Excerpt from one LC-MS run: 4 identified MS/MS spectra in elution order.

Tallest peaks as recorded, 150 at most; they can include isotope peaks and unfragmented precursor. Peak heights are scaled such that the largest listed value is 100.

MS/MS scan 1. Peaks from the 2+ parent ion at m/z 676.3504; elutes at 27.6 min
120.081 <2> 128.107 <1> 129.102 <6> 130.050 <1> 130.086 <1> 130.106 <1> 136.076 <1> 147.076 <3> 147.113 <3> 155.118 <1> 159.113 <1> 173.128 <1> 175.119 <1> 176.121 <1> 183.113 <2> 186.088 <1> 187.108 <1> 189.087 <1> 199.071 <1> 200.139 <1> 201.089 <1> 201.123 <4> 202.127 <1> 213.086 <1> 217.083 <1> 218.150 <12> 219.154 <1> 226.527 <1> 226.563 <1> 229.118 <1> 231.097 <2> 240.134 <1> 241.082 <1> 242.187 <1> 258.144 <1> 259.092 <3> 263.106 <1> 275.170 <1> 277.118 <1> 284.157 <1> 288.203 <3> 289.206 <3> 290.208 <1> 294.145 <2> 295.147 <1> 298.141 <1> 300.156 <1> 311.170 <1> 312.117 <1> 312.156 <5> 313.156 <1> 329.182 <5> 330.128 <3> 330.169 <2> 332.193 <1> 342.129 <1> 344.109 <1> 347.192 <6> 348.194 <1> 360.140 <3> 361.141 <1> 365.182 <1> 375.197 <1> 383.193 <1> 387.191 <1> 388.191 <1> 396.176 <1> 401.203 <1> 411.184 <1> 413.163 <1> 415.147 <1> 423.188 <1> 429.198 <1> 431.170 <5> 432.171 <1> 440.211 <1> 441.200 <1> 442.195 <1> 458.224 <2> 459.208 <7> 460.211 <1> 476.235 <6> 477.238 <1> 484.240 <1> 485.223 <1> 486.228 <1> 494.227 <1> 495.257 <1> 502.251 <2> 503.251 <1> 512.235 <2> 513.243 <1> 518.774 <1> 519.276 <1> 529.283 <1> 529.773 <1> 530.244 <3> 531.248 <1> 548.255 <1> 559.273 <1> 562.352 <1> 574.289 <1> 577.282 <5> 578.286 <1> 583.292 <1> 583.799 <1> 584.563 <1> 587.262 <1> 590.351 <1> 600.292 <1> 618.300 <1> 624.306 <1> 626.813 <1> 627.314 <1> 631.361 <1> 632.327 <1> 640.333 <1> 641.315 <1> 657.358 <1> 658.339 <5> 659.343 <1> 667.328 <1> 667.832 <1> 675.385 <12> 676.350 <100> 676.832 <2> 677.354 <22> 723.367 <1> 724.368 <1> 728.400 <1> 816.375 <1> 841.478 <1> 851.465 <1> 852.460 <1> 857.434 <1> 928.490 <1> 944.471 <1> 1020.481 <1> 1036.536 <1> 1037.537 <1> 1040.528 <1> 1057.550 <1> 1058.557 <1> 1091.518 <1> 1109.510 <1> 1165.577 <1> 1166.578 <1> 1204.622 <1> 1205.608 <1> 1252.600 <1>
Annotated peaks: y1 at 147.113, y2 at 275.170, y3 at 332.193, y4 at 495.257, y5 at 624.306, y6 at 723.367, y7 at 851.465, y9 at 1036.536, y9 2+ at 518.774, y10 at 1165.577, y10 2+ at 583.292, y11 at 1252.600, y11 2+ at 626.813, b2 at 187.108, b7 at 728.400, b8 at 857.434, y1-H2O at 129.102, y1-NH3 at 130.086, y2-NH3 at 258.144, y10-H2O 2+ at 574.289, y11-NH3 2+ at 618.300, b3-H2O at 298.141, a2 at 159.113, prec-NH3 2+ at 667.832, prec 2+ at 676.350, Y immonium at 136.076, y1-H2O isotope at 130.106, y9 2+ isotope at 519.276, y10 2+ isotope at 583.799, y11 2+ isotope at 627.314, y6 isotope at 724.368, y9 isotope at 1037.537, y10 isotope at 1166.578
Matches:
* VSEGQKVEYGQK | fairly high
Molecular formula: C58H94N16O21
Calculated mass: 1350.6779 Da
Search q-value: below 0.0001

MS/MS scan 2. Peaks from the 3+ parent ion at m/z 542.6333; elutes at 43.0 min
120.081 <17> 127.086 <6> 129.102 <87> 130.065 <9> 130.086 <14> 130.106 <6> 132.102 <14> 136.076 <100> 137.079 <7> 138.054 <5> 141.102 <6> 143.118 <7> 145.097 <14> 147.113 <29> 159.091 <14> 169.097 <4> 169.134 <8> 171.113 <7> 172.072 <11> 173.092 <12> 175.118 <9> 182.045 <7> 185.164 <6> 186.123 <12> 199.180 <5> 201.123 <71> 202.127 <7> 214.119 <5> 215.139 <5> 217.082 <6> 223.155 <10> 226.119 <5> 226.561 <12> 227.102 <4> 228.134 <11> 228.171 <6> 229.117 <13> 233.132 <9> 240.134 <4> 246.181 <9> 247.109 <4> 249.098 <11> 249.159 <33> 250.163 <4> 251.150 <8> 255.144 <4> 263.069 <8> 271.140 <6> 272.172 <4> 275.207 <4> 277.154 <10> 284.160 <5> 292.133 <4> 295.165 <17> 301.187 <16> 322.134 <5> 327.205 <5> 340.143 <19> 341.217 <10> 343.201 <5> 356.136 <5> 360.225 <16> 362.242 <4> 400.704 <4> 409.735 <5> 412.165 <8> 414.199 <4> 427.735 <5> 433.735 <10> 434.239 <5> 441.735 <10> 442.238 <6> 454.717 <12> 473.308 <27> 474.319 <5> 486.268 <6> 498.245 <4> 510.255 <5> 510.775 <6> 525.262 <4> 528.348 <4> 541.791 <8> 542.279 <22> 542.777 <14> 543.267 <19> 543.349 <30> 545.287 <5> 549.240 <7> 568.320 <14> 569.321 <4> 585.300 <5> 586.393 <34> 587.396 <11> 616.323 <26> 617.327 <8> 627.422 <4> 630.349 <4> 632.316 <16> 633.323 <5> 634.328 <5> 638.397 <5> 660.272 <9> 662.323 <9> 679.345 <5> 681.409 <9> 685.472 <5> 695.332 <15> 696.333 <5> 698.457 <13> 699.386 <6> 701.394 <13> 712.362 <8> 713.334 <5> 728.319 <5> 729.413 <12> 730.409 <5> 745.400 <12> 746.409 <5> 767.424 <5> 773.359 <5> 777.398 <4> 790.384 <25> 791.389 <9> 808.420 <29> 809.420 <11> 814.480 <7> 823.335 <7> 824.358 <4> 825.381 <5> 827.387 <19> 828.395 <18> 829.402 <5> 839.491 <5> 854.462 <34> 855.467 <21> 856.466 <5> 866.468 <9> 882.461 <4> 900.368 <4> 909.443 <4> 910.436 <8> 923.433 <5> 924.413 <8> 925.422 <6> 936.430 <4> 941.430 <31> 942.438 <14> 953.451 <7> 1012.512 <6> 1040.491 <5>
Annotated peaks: y1 at 147.113, y2 at 246.181, y3 at 360.225, y4 at 473.308, y5 at 586.393, y6 at 685.472, y12 2+ at 699.386, b2 at 229.117, b4 at 486.268, b6 at 712.362, b7 at 827.387, b7 2+ at 414.199, b8 at 941.430, b9 at 1040.491, y1-H2O at 129.102, y1-NH3 at 130.086, y2-H2O at 228.171, y3-NH3 at 343.201, b6-NH3 at 695.332, b8-H2O at 923.433, b8-NH3 at 924.413, a2 at 201.123, int NVI at 327.205, int IIN at 341.217, y1-H2O isotope at 130.106, a2 isotope at 202.127, y5 isotope at 587.396, b6-NH3 isotope at 696.333, b7 isotope at 828.395, b7 2nd isotope at 829.402, b8-NH3 isotope at 925.422, b8 isotope at 942.438
Matches:
* VERTPEDNVIINVK | high
Molecular formula: C70H120N20O24
Calculated mass: 1624.8784 Da
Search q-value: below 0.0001

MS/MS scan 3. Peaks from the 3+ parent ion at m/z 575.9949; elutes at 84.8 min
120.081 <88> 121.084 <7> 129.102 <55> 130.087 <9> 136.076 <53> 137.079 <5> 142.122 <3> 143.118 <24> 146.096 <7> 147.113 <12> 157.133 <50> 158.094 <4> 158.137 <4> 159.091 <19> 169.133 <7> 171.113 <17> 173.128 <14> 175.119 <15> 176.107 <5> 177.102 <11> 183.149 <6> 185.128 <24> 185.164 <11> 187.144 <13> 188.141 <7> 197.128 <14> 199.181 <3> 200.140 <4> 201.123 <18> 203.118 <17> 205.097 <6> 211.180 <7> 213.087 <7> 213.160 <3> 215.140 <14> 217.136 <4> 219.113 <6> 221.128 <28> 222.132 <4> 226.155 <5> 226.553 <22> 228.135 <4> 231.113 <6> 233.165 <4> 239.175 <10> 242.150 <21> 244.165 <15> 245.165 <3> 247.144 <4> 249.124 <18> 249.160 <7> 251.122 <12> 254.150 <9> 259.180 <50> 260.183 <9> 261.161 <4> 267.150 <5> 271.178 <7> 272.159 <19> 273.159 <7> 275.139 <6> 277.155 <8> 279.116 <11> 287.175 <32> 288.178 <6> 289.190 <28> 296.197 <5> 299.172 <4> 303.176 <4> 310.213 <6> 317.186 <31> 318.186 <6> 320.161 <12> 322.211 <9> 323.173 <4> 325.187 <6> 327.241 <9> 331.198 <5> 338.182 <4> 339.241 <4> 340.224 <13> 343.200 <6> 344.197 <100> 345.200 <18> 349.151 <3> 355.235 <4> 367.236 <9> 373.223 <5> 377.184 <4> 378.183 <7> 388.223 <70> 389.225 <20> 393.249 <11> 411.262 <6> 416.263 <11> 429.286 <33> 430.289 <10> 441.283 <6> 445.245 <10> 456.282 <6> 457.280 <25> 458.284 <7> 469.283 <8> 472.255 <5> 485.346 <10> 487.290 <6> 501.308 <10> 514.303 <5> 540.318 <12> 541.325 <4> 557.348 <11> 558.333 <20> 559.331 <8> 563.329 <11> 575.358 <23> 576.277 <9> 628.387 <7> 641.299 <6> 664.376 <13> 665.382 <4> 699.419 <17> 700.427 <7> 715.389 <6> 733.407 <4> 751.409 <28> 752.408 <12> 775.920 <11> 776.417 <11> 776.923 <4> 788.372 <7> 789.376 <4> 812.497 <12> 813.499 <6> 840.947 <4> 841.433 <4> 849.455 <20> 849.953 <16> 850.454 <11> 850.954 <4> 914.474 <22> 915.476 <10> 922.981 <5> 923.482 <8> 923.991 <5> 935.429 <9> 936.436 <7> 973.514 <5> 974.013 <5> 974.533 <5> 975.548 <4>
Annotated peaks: y1 at 175.119, y2 at 303.176, y3 at 416.263, y4 at 563.329, y5 at 664.376, y6 at 751.409, y7 at 914.474, b2 at 205.097, b6 at 628.387, b7 at 699.419, b8 at 812.497, y1-NH3 at 158.094, y6-H2O at 733.407, a2 at 177.102, F immonium at 120.081, Y immonium at 136.076, F immonium isotope at 121.084, Y immonium isotope at 137.079, y5 isotope at 665.382, b7 isotope at 700.427, y6 isotope at 752.408, b8 isotope at 813.499, y7 isotope at 915.476
Matches:
* GFKPVVAIYSTFLQR | high
Molecular formula: C83H128N20O20
Calculated mass: 1724.9614 Da
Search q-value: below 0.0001

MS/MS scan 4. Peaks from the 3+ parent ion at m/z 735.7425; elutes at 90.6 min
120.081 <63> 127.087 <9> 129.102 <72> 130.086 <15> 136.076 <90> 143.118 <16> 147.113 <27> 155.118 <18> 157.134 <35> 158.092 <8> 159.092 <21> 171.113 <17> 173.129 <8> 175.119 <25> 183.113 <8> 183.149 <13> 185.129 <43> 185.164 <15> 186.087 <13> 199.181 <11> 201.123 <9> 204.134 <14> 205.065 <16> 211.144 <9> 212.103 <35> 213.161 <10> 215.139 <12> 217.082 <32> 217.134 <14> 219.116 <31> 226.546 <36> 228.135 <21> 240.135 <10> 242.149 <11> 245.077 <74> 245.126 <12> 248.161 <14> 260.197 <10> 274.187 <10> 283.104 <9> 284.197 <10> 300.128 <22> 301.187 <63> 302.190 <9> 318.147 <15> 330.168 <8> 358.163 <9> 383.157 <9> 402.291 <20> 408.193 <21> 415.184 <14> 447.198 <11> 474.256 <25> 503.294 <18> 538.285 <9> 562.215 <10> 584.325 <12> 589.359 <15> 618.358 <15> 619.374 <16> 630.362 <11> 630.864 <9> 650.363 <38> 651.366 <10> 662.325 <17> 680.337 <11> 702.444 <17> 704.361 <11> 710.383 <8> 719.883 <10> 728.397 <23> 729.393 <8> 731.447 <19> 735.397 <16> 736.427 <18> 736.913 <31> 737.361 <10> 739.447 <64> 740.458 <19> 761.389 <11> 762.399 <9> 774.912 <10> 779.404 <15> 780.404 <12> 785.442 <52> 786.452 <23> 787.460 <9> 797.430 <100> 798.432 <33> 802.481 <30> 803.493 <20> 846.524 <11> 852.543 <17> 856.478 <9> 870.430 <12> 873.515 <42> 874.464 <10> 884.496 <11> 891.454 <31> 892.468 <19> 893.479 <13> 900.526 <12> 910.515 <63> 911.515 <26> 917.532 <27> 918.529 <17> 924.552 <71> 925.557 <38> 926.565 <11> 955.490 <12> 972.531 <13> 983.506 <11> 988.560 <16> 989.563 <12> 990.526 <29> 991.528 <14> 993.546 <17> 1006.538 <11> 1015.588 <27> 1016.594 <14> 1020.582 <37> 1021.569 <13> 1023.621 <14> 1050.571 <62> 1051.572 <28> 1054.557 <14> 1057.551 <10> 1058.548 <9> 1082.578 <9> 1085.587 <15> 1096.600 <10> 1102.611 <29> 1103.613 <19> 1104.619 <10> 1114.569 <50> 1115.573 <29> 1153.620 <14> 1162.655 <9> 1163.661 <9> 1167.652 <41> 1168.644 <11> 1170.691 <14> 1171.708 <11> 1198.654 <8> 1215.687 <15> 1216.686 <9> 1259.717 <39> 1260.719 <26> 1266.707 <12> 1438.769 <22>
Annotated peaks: y1 at 147.113, y2 at 260.197, y5 at 589.359, y6 at 702.444, y8 at 917.532, y9 at 988.560, y10 at 1102.611, y11 at 1215.687, b7 at 728.397, b8 at 891.454, b9 at 990.526, y1-H2O at 129.102, y1-NH3 at 130.086, y11-NH3 at 1198.654, b2-H2O at 240.135, b7-H2O at 710.383, b9-H2O at 972.531, b10-H2O at 1085.587, a3 at 301.187, Y immonium at 136.076, a3 isotope at 302.190, y8 isotope at 918.529, y9 isotope at 989.563, b9 isotope at 991.528, y10 isotope at 1103.613, y10 2nd isotope at 1104.619, y11 isotope at 1216.686
Matches:
* EKANLTAYVLNANTLTDIIK | high
Molecular formula: C98H165N25O32
Calculated mass: 2204.2052 Da
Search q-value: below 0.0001

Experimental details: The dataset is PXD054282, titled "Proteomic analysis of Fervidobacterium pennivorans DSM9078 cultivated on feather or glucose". The biological source of the sample is Fervidobacterium pennivorans DSM 9078. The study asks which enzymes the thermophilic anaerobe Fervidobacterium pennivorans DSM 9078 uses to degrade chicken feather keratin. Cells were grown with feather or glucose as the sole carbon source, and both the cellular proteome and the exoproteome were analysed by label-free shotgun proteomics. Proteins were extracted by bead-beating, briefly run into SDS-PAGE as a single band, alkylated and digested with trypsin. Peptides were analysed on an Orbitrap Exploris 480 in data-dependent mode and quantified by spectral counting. Sample conditions: strain: DSM 9078; genome: CP003260. The enzyme used for digestion was trypsin. Spectra from Orbitrap Exploris 480.